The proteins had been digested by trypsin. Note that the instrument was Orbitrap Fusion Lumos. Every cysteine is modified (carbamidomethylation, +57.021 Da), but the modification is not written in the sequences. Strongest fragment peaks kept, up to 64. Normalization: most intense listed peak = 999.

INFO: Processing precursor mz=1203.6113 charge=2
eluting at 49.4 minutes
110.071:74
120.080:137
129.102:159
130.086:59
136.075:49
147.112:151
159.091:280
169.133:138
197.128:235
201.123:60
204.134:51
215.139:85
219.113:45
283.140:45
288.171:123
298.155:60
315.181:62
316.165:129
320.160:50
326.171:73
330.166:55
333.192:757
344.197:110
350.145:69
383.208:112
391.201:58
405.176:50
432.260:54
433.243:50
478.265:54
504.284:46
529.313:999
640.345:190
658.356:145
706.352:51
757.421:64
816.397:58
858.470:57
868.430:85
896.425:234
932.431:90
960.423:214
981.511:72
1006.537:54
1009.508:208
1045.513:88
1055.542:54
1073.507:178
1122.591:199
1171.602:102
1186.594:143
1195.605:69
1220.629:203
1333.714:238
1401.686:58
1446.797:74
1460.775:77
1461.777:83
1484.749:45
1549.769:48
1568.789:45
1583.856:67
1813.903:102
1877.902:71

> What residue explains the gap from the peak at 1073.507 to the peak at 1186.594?
The gap comes to 113.087. The residue that fits is leucine or isoleucine (L/I), residue mass 113.084.

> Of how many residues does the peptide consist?
It contains 22 residues.

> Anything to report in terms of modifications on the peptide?
Reportable modification: yes; oxidation on M8.

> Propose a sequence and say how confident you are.
ITFAADGM[+15.9949]HIIGSAFTVEPVWK (prob. 99%)

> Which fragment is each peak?
immonium H = 110.071 | immonium F = 120.080 | y1-H2O = 129.102 | y1-NH3 = 130.086 | y1 = 147.112 | immonium W = 159.091 | b2-H2O = 197.128 | internal TV = 201.123 | b2 = 215.139 | internal FA = 219.113 | y2-H2O = 315.181 | y2-NH3 = 316.165 | internal TFA = 320.160 | internal VEP = 326.171 | internal TVE = 330.166 | y2 = 333.192 | b3-H2O = 344.197 | internal PVW = 383.208 | internal FAAD = 405.176 | y3 = 432.260 | b4 = 433.243 | b5 = 504.284 | y4 = 529.313 | y5-H2O = 640.345 | y5 = 658.356 | y6 = 757.421 | b16-H2O^2+ = 816.397 | y7 = 858.470 | b9-CH4SO = 896.425 | a9 = 932.431 | b9 = 960.423 | b10-CH4SO = 1009.508 | a10 = 1045.513 | b10 = 1073.507 | b11-CH4SO = 1122.591 | b11 = 1186.594 | y11 = 1220.629 | y12 = 1333.714 | b14 = 1401.686 | y13 = 1446.797 | b15-CH4SO = 1484.749 | y14 = 1583.856 | b18-CH4SO = 1813.903 | b18 = 1877.902

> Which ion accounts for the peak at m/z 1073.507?
m/z: 1073.507 | Ion: b10 | Description: the first 10 residues (ITFAADGMHI), charge 1+

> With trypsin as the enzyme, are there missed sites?
No, none.